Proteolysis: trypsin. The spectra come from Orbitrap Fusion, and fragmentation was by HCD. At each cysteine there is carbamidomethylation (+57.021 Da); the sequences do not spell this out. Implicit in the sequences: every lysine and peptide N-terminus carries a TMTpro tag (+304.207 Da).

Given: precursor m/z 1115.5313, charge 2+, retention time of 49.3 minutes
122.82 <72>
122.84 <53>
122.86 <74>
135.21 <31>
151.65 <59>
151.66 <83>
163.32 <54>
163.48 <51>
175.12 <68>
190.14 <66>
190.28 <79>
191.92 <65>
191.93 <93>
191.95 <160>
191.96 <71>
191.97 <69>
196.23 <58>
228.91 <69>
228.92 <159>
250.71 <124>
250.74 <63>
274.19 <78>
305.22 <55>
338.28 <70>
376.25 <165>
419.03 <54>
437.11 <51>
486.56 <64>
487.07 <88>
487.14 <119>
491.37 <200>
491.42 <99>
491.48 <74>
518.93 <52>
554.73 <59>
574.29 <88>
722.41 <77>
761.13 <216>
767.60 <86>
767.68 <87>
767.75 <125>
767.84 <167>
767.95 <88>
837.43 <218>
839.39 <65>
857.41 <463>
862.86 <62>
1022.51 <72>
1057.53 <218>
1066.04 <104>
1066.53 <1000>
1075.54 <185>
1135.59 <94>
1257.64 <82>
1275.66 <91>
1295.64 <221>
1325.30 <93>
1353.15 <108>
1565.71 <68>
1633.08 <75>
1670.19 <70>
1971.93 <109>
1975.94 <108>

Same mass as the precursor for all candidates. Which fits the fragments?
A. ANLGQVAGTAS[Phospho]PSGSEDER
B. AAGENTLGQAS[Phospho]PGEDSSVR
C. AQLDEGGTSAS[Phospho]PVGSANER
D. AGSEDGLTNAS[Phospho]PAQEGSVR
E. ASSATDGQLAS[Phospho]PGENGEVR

The answer is E, ASSATDGQLAS[Phospho]PGENGEVR. Matched fragment ions of the b and y series: 2 for A, 3 for B, 2 for C, 3 for D and 9 for E.

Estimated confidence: 0.99
Interpreted peaks: 175.12 y(1), 274.19 y(2), 574.29 y(5), 857.41 y(8), 376.25 b(1), 722.41 b(5), 837.43 b(6), 1022.51 b(8), 1135.59 b(9), 839.39 y(8)-H2O, 1295.64 y(13)-H3PO4, 1275.66 b(11)-H3PO4, 1066.53 prec-H3PO4²⁺, 305.22 whole tag